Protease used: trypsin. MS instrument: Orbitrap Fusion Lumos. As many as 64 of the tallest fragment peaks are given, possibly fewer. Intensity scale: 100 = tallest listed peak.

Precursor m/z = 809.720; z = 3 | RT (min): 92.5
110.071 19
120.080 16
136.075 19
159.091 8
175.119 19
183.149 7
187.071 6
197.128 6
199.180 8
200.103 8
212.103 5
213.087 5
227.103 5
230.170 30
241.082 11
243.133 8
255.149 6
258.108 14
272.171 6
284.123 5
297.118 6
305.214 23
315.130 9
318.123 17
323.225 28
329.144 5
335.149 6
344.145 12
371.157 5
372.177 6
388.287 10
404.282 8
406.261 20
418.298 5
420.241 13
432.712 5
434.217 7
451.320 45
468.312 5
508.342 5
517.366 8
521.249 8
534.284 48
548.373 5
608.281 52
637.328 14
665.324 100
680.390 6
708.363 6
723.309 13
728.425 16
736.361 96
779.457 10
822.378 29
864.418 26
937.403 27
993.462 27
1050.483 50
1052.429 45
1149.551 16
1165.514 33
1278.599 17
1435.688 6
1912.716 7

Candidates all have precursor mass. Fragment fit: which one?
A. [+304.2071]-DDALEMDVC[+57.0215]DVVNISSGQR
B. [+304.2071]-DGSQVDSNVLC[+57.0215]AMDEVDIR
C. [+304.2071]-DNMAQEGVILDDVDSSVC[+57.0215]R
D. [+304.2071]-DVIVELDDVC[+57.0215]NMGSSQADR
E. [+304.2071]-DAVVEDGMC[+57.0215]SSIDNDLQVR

Answer: C ([+304.2071]-DNMAQEGVILDDVDSSVC[+57.0215]R). Counting the matched b and y ions gives 2 for A, 3 for B, 19 for C, 2 for D and 2 for E.

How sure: 99%
Fragment matches: {"y1": 175.119, "EG internal": 187.071, "AQ internal": 200.103, "QE internal": 258.108, "QEG-H2O internal": 297.118, "whole tag": 305.214, "QEG internal": 315.130, "y2-NH3": 318.123, "AQE internal": 329.144, "y2": 335.149, "LDD internal": 344.145, "b1": 420.241, "y3": 434.217, "y4": 521.249, "b2": 534.284, "y5": 608.281, "a3": 637.328, "b3": 665.324, "a4": 708.363, "y6": 723.309, "b4": 736.361, "y7": 822.378, "b5": 864.418, "y8": 937.403, "b6": 993.462, "b7": 1050.483, "y9": 1052.429, "b8": 1149.551, "y10": 1165.514, "y11": 1278.599}